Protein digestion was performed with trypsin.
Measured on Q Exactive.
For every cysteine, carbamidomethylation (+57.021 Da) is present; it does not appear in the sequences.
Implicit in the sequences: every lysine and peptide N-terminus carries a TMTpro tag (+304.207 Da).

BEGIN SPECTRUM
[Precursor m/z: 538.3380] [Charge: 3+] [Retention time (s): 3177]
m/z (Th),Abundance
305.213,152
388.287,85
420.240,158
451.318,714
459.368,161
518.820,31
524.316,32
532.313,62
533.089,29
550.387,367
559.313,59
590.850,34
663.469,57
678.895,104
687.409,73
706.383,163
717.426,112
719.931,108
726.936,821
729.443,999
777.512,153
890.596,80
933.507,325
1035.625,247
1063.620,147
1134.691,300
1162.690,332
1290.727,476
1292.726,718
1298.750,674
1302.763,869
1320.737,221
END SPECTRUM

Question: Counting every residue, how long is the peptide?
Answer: Number of residues: 9.

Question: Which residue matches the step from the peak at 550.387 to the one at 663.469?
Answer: The gap equals 113.082 and corresponds to leucine or isoleucine (L/I), which has a residue mass of 113.084.

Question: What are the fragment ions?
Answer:
305.213  whole tag
420.240  b1
451.318  y1
532.313  b7^2
550.387  y2
559.313  b2-NH3
663.469  y3
706.383  b3-NH3
777.512  y5
890.596  y6
933.507  b6-NH3
1035.625  a7
1063.620  b7
1134.691  a8
1162.690  b8

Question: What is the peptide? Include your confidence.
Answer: {"DRFLGGLVK": "very high"}

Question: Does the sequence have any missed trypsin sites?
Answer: Yes; the enzyme missed 1, after R2.